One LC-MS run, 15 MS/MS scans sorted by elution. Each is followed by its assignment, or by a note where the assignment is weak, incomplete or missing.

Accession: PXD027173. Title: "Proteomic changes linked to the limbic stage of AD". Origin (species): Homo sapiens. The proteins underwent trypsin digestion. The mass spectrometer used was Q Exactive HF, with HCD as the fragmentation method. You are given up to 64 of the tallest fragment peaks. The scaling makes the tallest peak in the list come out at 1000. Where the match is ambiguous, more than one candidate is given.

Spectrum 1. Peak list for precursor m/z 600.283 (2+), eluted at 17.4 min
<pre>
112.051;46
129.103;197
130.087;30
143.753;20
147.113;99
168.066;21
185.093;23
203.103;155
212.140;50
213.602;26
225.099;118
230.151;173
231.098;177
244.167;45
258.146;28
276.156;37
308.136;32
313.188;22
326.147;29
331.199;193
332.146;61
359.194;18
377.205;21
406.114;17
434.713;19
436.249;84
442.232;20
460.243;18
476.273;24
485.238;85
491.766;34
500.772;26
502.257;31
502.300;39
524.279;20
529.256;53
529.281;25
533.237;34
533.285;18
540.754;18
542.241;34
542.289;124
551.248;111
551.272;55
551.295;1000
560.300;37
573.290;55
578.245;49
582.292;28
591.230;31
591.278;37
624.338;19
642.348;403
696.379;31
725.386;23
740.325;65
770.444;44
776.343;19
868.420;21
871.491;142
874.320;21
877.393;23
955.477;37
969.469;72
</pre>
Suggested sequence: TETKPS[Phospho]VTEK (0.99)
Cleavages seen: 7 of 9 | Measured neutral mass: 1198.551 Da
Assigned peaks:
- y1-H2O, 129.103
- y1-NH3, 130.087
- y1, 147.113
- a2, 203.103
- internal TK-H2O, 212.140
- internal TK, 230.151
- b2, 231.098
- y2-H2O, 258.146
- y2, 276.156
- b3, 332.146
- y3-H2O, 359.194
- y3, 377.205
- y7++, 434.713
- y8-H3PO4++, 436.249
- b4-H2O, 442.232
- b4, 460.243
- y4, 476.273
- y8++, 485.238
- y9-H3PO4++, 500.772
- y9-H2O++, 540.754
- precursor-H3PO4++, 551.295
- precursor-H2O++, 591.278
- y6-H3PO4, 642.348
- b7-H3PO4, 725.386
- y6, 740.325
- y7-H3PO4, 770.444
- y7, 868.420
- y8-H3PO4, 871.491
- b9-H3PO4, 955.477
- y8, 969.469

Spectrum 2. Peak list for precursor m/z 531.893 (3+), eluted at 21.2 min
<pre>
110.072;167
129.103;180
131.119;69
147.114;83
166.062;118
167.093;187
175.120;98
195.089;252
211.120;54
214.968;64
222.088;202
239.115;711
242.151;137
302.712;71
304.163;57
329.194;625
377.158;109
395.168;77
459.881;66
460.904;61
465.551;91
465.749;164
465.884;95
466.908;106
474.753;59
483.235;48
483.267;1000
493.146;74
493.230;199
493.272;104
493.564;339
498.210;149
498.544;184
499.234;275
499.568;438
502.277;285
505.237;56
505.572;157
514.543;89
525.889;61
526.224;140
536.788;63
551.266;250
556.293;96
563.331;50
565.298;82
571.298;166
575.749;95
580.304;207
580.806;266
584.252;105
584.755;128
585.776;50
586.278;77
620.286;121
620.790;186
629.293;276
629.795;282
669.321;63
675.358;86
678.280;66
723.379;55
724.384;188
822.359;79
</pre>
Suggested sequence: THSS[Phospho]PPRAPSS[Phospho]PGR (0.70) / THSS[Phospho]PPRAPS[Phospho]SPGR (0.20) / none of these (0.10)
Measured neutral mass: 1592.657 Da
Assigned peaks for the leading candidate:
- immonium H, 110.072
- y1, 175.120
- a2, 211.120
- b2, 239.115
- y3, 329.194
- b4-H3PO4, 395.168
- b4, 493.146
- y13+++, 498.210
- y13+++ M+1, 498.544
- precursor-H3PO4+++, 499.234
- precursor-H3PO4+++ M+1, 499.568
- y10-H3PO4++, 502.277
- precursor-H2O+++, 525.889
- y10++, 551.266
- b11-H3PO4++, 584.252
- b11-H3PO4++ M+1, 584.755
- y11-H3PO4++, 585.776
- y12-H3PO4++, 629.293
- y12-H3PO4++ M+1, 629.795
- y12++, 678.280

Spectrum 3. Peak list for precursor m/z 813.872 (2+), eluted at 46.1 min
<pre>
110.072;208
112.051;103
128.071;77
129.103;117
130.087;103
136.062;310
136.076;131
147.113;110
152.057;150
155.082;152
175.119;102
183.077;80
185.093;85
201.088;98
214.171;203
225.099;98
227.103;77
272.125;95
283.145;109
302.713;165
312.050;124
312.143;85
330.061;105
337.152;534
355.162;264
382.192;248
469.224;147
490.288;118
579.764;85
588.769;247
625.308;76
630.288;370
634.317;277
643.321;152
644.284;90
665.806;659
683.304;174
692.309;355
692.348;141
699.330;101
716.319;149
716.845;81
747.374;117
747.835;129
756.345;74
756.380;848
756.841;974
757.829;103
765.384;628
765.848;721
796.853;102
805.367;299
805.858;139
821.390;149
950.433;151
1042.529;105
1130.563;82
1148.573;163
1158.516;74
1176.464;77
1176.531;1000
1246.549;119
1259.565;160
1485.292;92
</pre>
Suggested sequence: LMHSS[Phospho]SLNNTSISR (0.30) / LMHSSS[Phospho]LNNTSISR (0.25) / LMHSSSLNNTS[Phospho]ISR (0.15) / LMHSSSLNNTSIS[Phospho]R (0.10) / none of these (0.20)
Measured neutral mass: 1625.729 Da
Assigned peaks for the leading candidate:
- immonium H, 110.072
- y1, 175.119
- b3, 382.192
- b4, 469.224
- y10++, 579.764
- b12-H3PO4++, 634.317
- b12++, 683.304
- y10, 1158.516

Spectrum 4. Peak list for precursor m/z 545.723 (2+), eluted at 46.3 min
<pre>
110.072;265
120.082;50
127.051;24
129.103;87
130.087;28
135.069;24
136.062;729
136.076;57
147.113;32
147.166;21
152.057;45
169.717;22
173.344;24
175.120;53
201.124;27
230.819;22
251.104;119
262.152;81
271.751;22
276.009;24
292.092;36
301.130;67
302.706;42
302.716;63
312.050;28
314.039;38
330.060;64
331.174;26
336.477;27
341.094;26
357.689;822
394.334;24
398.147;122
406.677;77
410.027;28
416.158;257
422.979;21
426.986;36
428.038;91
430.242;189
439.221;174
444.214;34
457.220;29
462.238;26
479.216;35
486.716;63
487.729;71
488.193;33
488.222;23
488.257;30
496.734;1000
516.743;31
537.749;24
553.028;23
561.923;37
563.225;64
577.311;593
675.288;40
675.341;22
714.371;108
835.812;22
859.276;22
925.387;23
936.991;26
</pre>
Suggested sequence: DYHFVS[Phospho]SR (0.95)
Cleavages seen: 5 of 7 | Measured neutral mass: 1089.431 Da
Assigned peaks:
- immonium H, 110.072
- immonium F, 120.082
- immonium Y, 136.076
- y1, 175.120
- a2, 251.104
- y2, 262.152
- internal YH, 301.130
- y3-H3PO4, 331.174
- y6-H3PO4++, 357.689
- b3-H2O, 398.147
- y6++, 406.677
- b3, 416.158
- y4-H3PO4, 430.242
- y7-H3PO4++, 439.221
- precursor-H3PO4++, 496.734
- b4, 563.225
- y5-H3PO4, 577.311
- y5, 675.288
- y6-H3PO4, 714.371

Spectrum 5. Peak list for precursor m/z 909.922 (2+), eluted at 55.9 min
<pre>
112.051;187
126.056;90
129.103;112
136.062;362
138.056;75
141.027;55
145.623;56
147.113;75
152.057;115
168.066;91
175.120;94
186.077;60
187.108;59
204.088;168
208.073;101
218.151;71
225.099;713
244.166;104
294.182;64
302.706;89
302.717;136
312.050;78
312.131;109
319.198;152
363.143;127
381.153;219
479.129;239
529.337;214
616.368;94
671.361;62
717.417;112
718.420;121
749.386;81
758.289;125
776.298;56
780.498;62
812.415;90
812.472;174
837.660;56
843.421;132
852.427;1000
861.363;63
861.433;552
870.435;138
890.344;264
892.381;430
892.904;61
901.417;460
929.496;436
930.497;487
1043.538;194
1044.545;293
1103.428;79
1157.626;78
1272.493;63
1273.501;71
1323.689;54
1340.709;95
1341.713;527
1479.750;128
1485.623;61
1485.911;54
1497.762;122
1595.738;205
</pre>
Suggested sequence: SHSS[Phospho]PSLNPDTSPITAK (0.98)
Cleavages seen: 11 of 16 | Measured neutral mass: 1817.829 Da
Assigned peaks:
- y1-H2O, 129.103
- y1, 147.113
- y2, 218.151
- b2, 225.099
- b3, 312.131
- y3, 319.198
- b4-H3PO4, 381.153
- b4, 479.129
- y5, 529.337
- y6, 616.368
- y7, 717.417
- b7-H2O, 758.289
- b7, 776.298
- b8, 890.344
- y9, 929.496
- y9 M+1, 930.497
- y10, 1043.538
- b12-H2O, 1272.493
- b12-H2O M+1, 1273.501
- y13-NH3, 1323.689
- y13, 1340.709

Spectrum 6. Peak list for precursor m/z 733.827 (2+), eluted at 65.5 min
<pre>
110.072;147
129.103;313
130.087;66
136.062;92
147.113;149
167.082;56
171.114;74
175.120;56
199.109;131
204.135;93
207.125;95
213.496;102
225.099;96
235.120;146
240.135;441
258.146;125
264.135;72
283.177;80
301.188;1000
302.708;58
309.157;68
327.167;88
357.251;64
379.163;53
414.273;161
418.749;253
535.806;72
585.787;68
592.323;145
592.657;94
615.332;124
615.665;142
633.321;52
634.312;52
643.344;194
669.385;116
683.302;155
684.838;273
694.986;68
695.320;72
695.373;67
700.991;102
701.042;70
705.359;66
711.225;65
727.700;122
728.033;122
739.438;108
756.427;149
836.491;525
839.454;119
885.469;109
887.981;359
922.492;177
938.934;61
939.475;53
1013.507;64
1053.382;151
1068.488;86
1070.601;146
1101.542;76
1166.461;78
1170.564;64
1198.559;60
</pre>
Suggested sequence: TPS[Phospho]SEELGGDIPGK (0.85) / TPSS[Phospho]EELGGDIPGK (0.10)
Cleavages seen: 10 of 13 | Measured neutral mass: 1465.639 Da
Assigned peaks for the leading candidate:
- y1-H2O, 129.103
- y1-NH3, 130.087
- y1, 147.113
- a2, 171.114
- b2, 199.109
- y2, 204.135
- y3-H2O, 283.177
- y3, 301.188
- y4, 414.273
- y12-H3PO4++, 585.787
- y13-H3PO4++, 634.312
- y7, 643.344
- y13++, 683.302
- precursor-H3PO4++, 684.838
- b6, 711.225
- y8, 756.427
- y9, 885.469
- b10, 1053.382
- b11-H3PO4, 1068.488
- y11, 1101.542
- b11, 1166.461
- y12-H3PO4, 1170.564

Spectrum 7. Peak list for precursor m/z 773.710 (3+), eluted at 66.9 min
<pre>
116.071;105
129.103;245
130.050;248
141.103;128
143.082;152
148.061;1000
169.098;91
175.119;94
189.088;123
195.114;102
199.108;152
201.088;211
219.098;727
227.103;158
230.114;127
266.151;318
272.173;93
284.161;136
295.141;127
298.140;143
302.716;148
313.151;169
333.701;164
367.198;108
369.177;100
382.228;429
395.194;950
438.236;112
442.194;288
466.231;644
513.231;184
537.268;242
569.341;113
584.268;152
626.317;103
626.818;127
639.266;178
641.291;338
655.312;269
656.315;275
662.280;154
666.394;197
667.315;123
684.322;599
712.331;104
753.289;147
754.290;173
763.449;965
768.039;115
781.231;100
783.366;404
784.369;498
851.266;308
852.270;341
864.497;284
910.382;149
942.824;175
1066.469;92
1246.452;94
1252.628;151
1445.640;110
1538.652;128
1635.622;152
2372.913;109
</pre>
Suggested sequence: RFS[Phospho]VSPSSPSSQQTPPPVTPR (0.45) / RFSVS[Phospho]PSSPSSQQTPPPVTPR (0.35) / none of these (0.20)
Measured neutral mass: 2318.108 Da
Assigned peaks for the leading candidate:
- y1, 175.119
- internal VSP-H2O, 266.151
- y2, 272.173
- internal VSP, 284.161
- y6++, 333.701
- internal PSSP, 369.177
- y7++, 382.228
- b9++, 513.231
- y5, 569.341
- b5-H2O, 639.266
- y6, 666.394
- y7, 763.449
- precursor-NH3+++, 768.039
- y8, 864.497
- b8-H2O, 910.382

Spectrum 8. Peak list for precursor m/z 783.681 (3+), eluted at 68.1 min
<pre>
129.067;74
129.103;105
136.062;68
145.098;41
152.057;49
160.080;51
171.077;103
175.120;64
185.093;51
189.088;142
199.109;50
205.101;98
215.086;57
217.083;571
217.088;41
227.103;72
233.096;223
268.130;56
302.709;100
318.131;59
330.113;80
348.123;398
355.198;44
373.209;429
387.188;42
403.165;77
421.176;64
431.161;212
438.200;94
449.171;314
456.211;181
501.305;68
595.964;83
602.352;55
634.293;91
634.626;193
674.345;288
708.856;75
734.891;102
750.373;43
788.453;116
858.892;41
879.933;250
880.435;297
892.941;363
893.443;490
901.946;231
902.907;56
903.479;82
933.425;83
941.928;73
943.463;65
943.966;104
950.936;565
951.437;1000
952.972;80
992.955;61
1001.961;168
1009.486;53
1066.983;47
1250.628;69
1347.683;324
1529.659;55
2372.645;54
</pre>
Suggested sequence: TDMTPSTTS[Phospho]PPSYDSVTKPEK (0.95)
Cleavages seen: 11 of 20 | Measured neutral mass: 2348.021 Da
Assigned peaks:
- y1-H2O, 129.103
- internal PS, 185.093
- a2, 189.088
- internal TP, 199.109
- internal MT-CO, 205.101
- internal MT-H2O, 215.086
- b2, 217.083
- internal PE, 227.103
- internal MT, 233.096
- b3-H2O, 330.113
- b3, 348.123
- y3-H2O, 355.198
- y3, 373.209
- internal TPST, 387.188
- a4, 421.176
- b4-H2O, 431.161
- b4, 449.171
- y4, 501.305
- y5, 602.352
- y12++, 674.345
- y13-H3PO4++, 708.856
- y7, 788.453
- y15++, 858.892
- y17-H3PO4++, 901.946
- y8, 903.479
- y17-H2O++, 941.928
- y17++, 950.936
- y17++ M+1, 951.437
- y18-NH3++, 992.955
- y19++, 1066.983
- y11, 1250.628
- y12, 1347.683

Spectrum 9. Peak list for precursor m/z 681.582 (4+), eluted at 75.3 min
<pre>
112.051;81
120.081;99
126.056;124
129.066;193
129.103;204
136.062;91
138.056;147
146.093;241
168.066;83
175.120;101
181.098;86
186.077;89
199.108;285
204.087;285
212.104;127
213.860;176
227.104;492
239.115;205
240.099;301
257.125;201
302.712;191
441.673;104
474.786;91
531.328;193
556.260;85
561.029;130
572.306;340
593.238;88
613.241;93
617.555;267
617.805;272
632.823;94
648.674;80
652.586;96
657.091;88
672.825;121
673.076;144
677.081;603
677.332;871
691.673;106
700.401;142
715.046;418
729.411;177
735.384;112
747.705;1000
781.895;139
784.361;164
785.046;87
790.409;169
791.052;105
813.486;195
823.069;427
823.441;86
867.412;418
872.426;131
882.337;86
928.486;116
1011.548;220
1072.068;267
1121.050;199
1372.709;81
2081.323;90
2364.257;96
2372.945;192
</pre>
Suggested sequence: QQPEPASELGHS[Phospho]LNENVLKPAQEK (0.90)
Cleavages seen: 7 of 23 | Measured neutral mass: 2722.299 Da
Assigned peaks:
- y1-H2O, 129.103
- internal PE-CO, 199.108
- internal PE, 227.104
- b2-H2O, 239.115
- b2-NH3, 240.099
- b2, 257.125
- y5, 572.306
- y22++++, 617.555
- y22++++ M+1, 617.805
- precursor-H3PO4++++, 657.091
- precursor-H2O++++, 677.081
- precursor-NH3++++, 677.332
- y18+++, 691.673
- y6, 700.401
- y20+++, 747.705
- y7, 813.486
- y22+++, 823.069
- y15-H3PO4++, 823.441
- y15++, 872.426
- y20-H3PO4++, 1072.068
- y20++, 1121.050

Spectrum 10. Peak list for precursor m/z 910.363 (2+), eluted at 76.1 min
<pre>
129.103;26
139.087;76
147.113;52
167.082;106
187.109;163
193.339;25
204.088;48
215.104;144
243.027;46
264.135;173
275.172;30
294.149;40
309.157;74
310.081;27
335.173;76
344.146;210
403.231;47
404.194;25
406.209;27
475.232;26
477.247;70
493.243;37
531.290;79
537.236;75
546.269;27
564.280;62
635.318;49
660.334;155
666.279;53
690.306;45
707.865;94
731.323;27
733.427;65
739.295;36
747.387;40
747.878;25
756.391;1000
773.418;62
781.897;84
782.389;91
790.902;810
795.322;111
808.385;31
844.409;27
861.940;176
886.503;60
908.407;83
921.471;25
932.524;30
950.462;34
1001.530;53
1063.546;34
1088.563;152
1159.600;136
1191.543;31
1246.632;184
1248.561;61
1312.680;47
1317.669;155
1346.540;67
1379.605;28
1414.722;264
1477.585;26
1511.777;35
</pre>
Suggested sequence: DVEMGNS[Phospho]VIEENEM[Oxidation]K (0.90)
Cleavages seen: 8 of 14 | Measured neutral mass: 1818.711 Da
Assigned peaks:
- y1-H2O, 129.103
- y1, 147.113
- a2, 187.109
- b2, 215.104
- y2, 294.149
- b3, 344.146
- y4, 537.236
- y5, 666.279
- y6-CH4SO, 731.323
- y6, 795.322
- y7-CH4SO, 844.409
- y7, 908.407

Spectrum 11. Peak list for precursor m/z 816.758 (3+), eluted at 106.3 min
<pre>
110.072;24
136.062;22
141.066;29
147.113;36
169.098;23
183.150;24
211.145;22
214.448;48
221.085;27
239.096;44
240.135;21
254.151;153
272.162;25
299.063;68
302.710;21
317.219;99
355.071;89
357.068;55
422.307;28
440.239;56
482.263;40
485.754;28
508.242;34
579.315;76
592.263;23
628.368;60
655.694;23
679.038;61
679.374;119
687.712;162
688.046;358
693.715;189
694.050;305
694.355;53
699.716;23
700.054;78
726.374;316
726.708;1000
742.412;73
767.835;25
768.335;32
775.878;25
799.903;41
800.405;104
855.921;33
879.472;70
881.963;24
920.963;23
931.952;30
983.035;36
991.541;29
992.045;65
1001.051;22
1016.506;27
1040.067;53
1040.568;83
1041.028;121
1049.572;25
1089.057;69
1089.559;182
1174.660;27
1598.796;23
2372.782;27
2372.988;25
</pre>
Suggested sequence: GTLPPAALEPQTT[Phospho]VIHNPVDGIK (0.65) / GTLPPAALEPQT[Phospho]TVIHNPVDGIK (0.20)
Measured neutral mass: 2447.252 Da
Assigned peaks for the leading candidate:
- immonium H, 110.072
- b2-H2O, 141.066
- y1, 147.113
- b3-H2O, 254.151
- b3, 272.162
- y3, 317.219
- y8++, 440.239
- y6, 628.368
- y20+++, 726.374
- y7, 742.412
- y14++, 799.903
- y8, 879.472
- y16++, 920.963
- y19-H3PO4++, 991.541
- y19-H3PO4++ M+1, 992.045
- y20-H3PO4++, 1040.067
- y20-H3PO4++ M+1, 1040.568
- y20++, 1089.057
- y11-H3PO4, 1174.660
- y14, 1598.796

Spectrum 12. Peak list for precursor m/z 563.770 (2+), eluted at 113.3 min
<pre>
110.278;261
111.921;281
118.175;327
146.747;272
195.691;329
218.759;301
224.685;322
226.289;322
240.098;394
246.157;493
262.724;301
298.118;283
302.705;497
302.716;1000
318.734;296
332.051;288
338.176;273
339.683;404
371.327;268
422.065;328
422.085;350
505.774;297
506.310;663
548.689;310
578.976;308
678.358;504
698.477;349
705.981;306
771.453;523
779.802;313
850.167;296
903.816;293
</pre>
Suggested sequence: [Gln->pyro-Glu]-QQTS[Phospho]LFIAR (0.70) / [Gln->pyro-Glu]-QQT[Phospho]SLFIAR (0.15)
Measured neutral mass: 1125.525 Da
Assigned peaks for the leading candidate:
- b2, 240.098
- y2, 246.157
- y4, 506.310

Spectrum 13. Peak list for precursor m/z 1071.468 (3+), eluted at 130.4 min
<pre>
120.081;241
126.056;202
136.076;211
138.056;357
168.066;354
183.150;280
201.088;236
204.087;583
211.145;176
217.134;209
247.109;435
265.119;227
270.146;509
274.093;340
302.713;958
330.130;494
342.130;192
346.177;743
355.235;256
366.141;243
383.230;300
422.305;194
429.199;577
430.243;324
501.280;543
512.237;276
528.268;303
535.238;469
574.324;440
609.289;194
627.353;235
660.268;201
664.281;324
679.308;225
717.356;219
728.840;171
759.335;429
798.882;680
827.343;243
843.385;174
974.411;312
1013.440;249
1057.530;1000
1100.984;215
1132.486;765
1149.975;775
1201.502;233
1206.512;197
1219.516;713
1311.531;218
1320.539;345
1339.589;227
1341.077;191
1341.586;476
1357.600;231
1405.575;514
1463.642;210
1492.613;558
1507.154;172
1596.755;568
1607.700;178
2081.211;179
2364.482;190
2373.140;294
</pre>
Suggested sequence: YTVPLPS[Phospho]PVQDSENLSGESGTFYEGTDDK (0.75) / YTVPLPSPVQDS[Phospho]ENLSGESGTFYEGTDDK (0.15)
Measured neutral mass: 3211.382 Da
Assigned peaks for the leading candidate:
- immonium F, 120.081
- immonium Y, 136.076
- b2-H2O, 247.109
- b2, 265.119
- b3-H2O, 346.177
- y5, 535.238
- b5, 574.324
- y6, 664.281
- y7, 827.343
- y8, 974.411
- y10, 1132.486
- y11-H2O, 1201.502
- y11, 1219.516
- y24-NH3++, 1311.531
- y13, 1405.575
- y14, 1492.613
- b14, 1607.700

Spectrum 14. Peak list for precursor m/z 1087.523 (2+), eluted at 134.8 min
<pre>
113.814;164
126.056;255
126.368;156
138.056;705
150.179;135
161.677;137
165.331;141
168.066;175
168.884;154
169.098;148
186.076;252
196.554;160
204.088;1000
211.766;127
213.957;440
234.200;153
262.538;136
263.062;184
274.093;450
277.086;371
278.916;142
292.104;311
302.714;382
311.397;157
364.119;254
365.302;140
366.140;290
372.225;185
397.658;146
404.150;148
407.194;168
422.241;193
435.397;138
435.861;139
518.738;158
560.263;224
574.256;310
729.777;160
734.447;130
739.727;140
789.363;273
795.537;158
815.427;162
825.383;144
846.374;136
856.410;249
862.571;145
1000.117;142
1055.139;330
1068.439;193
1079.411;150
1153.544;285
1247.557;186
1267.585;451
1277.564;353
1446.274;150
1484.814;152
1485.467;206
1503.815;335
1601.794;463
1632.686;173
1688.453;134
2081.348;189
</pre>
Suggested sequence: M[Oxidation]ESPIPILPLPT[Phospho]PDAETEK (0.85) / none of these (0.15)
Cleavages seen: 5 of 18 | Measured neutral mass: 2173.031 Da
Assigned peaks:
- b2, 277.086
- b3, 364.119
- y5-NH3, 560.263
- b5, 574.256
- y7, 789.363
- y11, 1277.564

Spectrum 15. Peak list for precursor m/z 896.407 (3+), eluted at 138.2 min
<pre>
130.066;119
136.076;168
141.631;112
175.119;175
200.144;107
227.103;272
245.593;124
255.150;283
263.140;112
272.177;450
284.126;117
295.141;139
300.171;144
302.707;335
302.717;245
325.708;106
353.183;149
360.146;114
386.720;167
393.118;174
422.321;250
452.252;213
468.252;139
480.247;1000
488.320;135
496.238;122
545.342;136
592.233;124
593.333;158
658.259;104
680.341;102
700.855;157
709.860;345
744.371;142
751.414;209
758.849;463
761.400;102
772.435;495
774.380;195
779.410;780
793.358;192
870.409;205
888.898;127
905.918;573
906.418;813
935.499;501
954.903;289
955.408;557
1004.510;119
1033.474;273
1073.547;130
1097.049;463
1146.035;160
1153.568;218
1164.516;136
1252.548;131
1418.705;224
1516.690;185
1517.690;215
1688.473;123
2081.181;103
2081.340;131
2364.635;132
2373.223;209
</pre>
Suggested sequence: WLPEGPVPQS[Phospho]PPASMYGS[Phospho]TGSLLR (0.80) / WLPEGPVPQS[Phospho]PPASMYGST[Phospho]GSLLR (0.15)
Measured neutral mass: 2686.199 Da
Assigned peaks for the leading candidate:
- immonium Y, 136.076
- y1, 175.119
- internal PE, 227.103
- a2, 272.177
- internal PEG, 284.126
- b2, 300.171
- internal PPAS, 353.183
- y8-H3PO4++, 386.720
- internal PQS[Phospho], 393.118
- y9-H3PO4++, 468.252
- internal PEGPV, 480.247
- y4, 488.320
- y5, 545.342
- internal PQS[Phospho]PPA, 658.259
- b6, 680.341
- y14-H3PO4++, 709.860
- a7, 751.414
- y14++, 758.849
- b7-H2O, 761.400
- y8-H3PO4, 772.435
- b7, 779.410
- y15-H3PO4++, 793.358
- y8, 870.409
- y17-H3PO4++, 905.918
- y17-H3PO4++ M+1, 906.418
- y9-H3PO4, 935.499
- y17++, 954.903
- y17++ M+1, 955.408
- y9, 1033.474
- b10-H3PO4, 1073.547
- y11-H3PO4, 1153.568
- y10, 1164.516
- y14-H3PO4, 1418.705
- y14, 1516.690
- y14 M+1, 1517.690